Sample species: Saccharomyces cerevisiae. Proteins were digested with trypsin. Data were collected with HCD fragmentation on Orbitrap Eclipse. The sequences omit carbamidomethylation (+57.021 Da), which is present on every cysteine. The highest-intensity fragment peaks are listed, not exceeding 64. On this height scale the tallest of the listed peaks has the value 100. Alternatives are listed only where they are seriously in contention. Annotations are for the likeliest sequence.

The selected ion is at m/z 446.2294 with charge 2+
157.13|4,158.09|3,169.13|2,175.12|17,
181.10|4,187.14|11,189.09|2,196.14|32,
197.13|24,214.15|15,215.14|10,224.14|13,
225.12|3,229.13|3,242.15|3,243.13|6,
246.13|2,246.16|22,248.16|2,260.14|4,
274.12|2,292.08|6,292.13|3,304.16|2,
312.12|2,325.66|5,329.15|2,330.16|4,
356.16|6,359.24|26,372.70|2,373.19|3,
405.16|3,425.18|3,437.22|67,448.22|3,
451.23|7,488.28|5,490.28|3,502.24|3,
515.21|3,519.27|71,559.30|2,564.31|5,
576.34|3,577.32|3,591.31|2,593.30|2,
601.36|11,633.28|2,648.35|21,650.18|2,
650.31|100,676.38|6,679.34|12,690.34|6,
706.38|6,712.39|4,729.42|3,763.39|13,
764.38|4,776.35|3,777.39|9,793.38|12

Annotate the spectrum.
175.12 -> y1 +R; 246.16 -> y2 +A; 359.24 -> y3 +L; 519.27 -> y4 +C; 260.14 -> y4²⁺; 650.31 -> y5 +M; 325.66 -> y5²⁺; 763.39 -> y6 +L; 242.15 -> b2 +QL; 373.19 -> b3 +M; 158.09 -> y1-NH3; 229.13 -> y2-NH3; 502.24 -> y4-NH3; 633.28 -> y5-NH3; 224.14 -> b2-H2O; 225.12 -> b2-NH3; 356.16 -> b3-NH3; 515.21 -> b4-H2O; 214.15 -> a2; 437.22 -> precursor-H2O²⁺; 246.13 -> int. CL-CO; 274.12 -> int. CL; 292.08 -> int. MC; 405.16 -> int. LMC

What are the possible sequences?
QLMCLAR, firm

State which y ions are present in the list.
y1, y2, y3, y4, y5 and y6.

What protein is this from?
ATP-dependent bile acid permease (YBT1, P32386), residues 1545 to 1551.